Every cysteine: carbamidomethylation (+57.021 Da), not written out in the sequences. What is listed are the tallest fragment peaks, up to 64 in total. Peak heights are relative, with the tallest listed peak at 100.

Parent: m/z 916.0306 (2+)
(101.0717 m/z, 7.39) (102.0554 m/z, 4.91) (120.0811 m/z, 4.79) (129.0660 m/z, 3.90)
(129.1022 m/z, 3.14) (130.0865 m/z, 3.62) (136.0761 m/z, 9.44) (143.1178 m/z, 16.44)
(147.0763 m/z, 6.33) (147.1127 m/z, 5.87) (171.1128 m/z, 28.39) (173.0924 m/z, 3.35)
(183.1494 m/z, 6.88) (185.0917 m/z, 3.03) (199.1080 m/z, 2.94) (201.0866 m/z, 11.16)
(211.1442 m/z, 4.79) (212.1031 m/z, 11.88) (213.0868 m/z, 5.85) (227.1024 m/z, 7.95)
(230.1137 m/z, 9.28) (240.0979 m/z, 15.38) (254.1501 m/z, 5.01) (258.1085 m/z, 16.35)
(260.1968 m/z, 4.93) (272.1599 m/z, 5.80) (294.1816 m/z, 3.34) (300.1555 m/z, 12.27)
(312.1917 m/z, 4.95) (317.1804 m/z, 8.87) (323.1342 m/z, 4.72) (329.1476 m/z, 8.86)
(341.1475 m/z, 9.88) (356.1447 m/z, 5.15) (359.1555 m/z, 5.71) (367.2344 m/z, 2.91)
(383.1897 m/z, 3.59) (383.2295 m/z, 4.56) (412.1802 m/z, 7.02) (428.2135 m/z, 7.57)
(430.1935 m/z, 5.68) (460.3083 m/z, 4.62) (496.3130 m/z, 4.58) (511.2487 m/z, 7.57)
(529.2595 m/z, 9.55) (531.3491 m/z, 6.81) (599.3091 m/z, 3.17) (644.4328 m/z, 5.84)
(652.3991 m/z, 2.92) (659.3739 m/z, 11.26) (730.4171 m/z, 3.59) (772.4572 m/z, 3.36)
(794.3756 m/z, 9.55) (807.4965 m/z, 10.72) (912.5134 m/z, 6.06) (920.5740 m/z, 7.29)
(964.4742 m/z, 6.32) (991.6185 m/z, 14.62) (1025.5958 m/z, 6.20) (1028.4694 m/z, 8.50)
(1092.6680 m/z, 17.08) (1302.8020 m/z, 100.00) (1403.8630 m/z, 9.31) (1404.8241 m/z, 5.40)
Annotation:
y1+: 147.11
y2+: 260.20
y4+: 460.31
y5+: 531.35
y6+: 644.43
y7+: 807.50
y8+: 920.57
y9+: 991.62
y9++: 496.31
y10+: 1092.67
y12+: 1302.80
b2+: 171.11
b3+: 300.16
b4+: 428.21
b5+: 529.26
y1-H2O+: 129.10
y1-NH3+: 130.09
b5-H2O+: 511.25
a2+: 143.12
a3+: 272.16
int(TA): 173.09
int(PL-CO): 183.15
int(TP): 199.11
int(AE): 201.09
int(PL): 211.14
int(QT-H2O): 212.10
int(QT): 230.11
int(EQ-H2O): 240.10
int(EQ): 258.11
int(TPL-H2O): 294.18
int(TPL): 312.19
int(AEQ): 329.15
int(EQT-H2O): 341.15
int(EQT): 359.16
int(PLTA): 383.23
int(AEQT): 430.19
int(PLTALY): 659.37
Imm-Q: 101.07
Imm-E: 102.06
Imm-Y: 136.08
Candidate: VAEQTPLTALYIASLIK - 0.99
Molecular formula: C85H143N19O25; Mass error: -2.0 ppm; Intensity explained: 77%; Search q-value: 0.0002; Neutral mass: 1830.047 Da

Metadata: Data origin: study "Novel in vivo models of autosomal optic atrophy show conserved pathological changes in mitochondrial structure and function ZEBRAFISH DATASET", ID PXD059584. Sample species: Danio rerio. Conditions of this sample: material: larval heads. Enzyme used for proteolysis: trypsin. Which instrument? Q Exactive. The software merged each recognised isotope cluster into one peak at charge 1.